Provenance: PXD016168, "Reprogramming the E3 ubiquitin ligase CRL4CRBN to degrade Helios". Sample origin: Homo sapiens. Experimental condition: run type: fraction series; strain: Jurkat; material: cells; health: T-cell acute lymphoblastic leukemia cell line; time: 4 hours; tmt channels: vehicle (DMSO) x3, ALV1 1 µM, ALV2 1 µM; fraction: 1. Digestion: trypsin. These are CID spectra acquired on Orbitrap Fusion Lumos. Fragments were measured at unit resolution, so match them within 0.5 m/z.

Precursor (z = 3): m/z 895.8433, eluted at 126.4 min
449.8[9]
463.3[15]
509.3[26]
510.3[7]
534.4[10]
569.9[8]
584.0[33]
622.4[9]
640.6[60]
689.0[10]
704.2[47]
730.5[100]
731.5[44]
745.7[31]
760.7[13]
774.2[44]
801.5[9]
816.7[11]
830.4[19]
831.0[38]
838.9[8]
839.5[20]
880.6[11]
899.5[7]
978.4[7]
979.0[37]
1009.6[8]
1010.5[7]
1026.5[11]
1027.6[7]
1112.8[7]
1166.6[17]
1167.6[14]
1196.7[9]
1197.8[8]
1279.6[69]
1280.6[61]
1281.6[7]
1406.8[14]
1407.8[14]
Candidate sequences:
* [TMT6plex]-NGPHSNSSGVLPLGLQPAPGLSK[TMT6plex] - 99%
Precursor error: +2.4 ppm
Share of listed intensity explained: 78%
Cleavages seen: 12 of 22
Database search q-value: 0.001
Protein: Centrosomal protein of 85 kDa (CEP85, Q6P2H3)
Location: 238-260
Taxon: Homo sapiens
Precursor neutral mass: 2684.508 Da
Residues the ladder does not order: N1-S8, P19-L21, S22-K23
Ions assigned:
y7^2: 449.8
y2: 463.3
b9^2: 534.4
b10^2: 584.0
b11^2: 640.6
b12^2: 689.0
y12^2: 704.2
y5: 730.5
y5 M+1: 731.5
b13^2: 745.7
y13^2: 760.7
b14^2: 774.2
y6: 801.5
b15^2: 830.4
y15^2: 838.9
b18^2: 978.4
y8-NH3: 1009.6
y8: 1026.5
y8 M+1: 1027.6
b10: 1166.6
b10 M+1: 1167.6
y10: 1196.7
y10 M+1: 1197.8
b11: 1279.6
b11 M+1: 1280.6
y12: 1406.8
y12 M+1: 1407.8